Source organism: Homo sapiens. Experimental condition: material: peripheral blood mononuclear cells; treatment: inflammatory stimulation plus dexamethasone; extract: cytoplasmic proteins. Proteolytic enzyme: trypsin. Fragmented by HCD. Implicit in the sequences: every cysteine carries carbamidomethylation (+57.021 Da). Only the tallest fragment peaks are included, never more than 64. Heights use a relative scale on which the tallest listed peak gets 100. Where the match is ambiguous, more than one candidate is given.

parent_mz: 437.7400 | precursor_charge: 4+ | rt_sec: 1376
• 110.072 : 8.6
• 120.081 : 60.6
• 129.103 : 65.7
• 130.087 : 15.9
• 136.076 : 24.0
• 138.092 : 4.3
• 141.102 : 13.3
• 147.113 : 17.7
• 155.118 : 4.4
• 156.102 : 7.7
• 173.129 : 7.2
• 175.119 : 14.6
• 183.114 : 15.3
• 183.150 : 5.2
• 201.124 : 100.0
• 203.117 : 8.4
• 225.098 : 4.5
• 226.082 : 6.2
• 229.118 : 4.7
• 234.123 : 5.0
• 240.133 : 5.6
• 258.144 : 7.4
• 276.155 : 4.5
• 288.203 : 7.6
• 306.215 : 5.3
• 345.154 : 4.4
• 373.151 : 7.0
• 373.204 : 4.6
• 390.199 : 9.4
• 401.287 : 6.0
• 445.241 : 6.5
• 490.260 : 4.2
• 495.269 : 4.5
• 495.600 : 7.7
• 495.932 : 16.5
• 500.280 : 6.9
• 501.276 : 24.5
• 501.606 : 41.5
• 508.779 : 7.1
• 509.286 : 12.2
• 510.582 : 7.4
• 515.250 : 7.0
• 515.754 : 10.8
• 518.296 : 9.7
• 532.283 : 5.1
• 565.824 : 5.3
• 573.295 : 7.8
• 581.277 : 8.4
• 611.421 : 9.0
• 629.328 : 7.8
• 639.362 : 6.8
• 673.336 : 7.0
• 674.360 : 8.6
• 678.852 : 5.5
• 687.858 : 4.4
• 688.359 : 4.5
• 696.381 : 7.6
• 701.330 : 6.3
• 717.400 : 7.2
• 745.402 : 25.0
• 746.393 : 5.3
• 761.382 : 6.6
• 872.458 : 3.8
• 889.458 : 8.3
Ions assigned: F immonium = 120.081; y1-18 = 129.103; y1-17 = 130.087; y1 = 147.113; a2 = 201.124; b2 = 229.118; y2-18 = 258.144; y2 = 276.155; y3 = 390.199; y7^2 = 445.241; y4-18 = 500.280; y4-17 = 501.276; y8^2 = 509.286; y4 = 518.296; y9^2 = 565.824; y10^2 = 639.362; y11^2 = 696.381; y6 = 761.382; y7-17 = 872.458; y7 = 889.458
Proposed sequence: DLQNFLKKENKNEK (99%)
Modifications: none
Formula: C76H126N22O25
Precursor mass error: +2.5 ppm
Intensity explained: 50%
Bonds covered: 11 of 13
Taxon: Homo sapiens
Measured neutral mass: 1746.931 Da